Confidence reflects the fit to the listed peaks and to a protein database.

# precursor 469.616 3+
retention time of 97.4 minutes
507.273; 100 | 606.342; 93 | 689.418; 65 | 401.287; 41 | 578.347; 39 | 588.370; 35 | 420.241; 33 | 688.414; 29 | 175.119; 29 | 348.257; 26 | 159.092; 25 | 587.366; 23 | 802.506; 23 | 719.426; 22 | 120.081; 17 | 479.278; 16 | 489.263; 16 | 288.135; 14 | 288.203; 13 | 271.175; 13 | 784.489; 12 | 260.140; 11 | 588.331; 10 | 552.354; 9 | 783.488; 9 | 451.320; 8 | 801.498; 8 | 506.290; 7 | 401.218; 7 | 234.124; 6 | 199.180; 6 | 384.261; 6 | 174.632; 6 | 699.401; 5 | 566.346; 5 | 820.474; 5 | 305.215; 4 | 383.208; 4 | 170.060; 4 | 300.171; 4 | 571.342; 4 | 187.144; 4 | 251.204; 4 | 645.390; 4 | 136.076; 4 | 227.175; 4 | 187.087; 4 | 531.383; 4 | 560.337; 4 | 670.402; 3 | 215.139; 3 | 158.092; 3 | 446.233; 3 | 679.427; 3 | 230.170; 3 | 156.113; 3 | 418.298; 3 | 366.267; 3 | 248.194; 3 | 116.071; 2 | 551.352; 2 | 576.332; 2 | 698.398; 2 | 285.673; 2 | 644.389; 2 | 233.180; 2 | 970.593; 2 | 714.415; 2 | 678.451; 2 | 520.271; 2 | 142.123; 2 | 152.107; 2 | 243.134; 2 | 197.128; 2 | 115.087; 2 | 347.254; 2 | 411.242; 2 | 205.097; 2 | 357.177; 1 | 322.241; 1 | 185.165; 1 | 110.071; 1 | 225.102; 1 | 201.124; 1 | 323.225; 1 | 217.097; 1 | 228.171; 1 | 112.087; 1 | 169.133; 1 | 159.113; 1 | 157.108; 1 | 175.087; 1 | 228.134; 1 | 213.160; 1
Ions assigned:
ion	m/z
y1	175.12
y2	288.20
y3	401.29
y4	587.37
y5	688.41
y6	801.50
b1	420.24
b2	507.27
b3	606.34
b4	719.43
b5	820.47
y1-H2O	157.11
y1-NH3	158.09
y2-NH3	271.18
y3-NH3	384.26
y4-NH3++	285.67
y5-H2O	670.40
y6-H2O	783.49
b2-H2O	489.26
b3-H2O	588.33
a2	479.28
a3	578.35
int(VL-CO)	185.17
int(LT-CO)	187.14
int(LT-H2O)	197.13
int(LL-CO)	199.18
int(VL)	213.16
int(LT)	215.14
int(LL)	227.18
int(TW-CO)	260.14
int(TW)	288.14
int(WL)	300.17
int(LTW-H2O)	383.21
int(LTW)	401.22
immonium R-NH3	112.09
immonium W	159.09
tag ion	305.22
Candidate: [TMTpro]-DSVLTWLLR
Posterior probability: 99%
Could also be: none
Mods: a TMTpro tag on the N-terminus
Molecular formula: C59[13C]7H108N14[15N]2O17
Bonds covered: 8 of 8
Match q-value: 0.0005
Residues whose order the peaks leave open: none

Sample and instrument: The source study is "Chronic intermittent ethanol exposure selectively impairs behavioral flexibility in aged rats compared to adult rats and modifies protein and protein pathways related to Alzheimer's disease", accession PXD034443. The analysed material came from Rattus norvegicus. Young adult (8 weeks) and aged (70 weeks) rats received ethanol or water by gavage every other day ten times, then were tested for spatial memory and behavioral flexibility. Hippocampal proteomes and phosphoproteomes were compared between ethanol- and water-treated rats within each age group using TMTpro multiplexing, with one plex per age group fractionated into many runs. The digesting enzyme was trypsin. Run on Q Exactive HF.